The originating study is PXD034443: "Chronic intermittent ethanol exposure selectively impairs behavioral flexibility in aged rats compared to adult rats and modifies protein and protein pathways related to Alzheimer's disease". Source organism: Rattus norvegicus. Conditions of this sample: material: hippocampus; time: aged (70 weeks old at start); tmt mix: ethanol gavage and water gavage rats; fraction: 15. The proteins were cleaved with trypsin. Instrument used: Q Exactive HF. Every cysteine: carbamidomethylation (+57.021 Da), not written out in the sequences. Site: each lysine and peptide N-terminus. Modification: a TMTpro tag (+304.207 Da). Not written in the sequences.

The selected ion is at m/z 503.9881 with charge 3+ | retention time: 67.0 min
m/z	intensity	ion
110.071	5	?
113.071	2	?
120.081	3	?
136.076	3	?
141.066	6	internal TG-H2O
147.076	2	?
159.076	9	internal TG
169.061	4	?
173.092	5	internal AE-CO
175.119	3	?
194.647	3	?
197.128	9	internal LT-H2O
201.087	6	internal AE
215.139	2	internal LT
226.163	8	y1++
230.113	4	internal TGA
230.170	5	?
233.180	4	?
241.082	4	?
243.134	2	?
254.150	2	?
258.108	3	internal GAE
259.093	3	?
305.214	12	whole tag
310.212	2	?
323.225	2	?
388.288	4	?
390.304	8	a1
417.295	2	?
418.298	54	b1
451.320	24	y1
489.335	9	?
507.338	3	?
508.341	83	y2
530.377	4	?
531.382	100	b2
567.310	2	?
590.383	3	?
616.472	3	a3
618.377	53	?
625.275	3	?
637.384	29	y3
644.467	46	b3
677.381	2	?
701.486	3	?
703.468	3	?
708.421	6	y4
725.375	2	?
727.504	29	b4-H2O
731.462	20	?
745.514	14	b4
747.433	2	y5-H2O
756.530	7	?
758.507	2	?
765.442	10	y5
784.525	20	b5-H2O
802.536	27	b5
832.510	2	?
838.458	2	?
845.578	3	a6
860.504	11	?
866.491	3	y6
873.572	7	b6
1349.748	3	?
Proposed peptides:
- LILTGAEGK - 0.99
Modified residues: only the fixed ones; Monoisotopic mass: 1508.9423 Da; Error: +0.1 ppm; Explained intensity: 74%; Bonds covered: 8 of 8; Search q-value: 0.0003; From protein: Anaphase-promoting complex subunit 5 (Anapc5, A1L1K3); Residues whose order the peaks leave open: none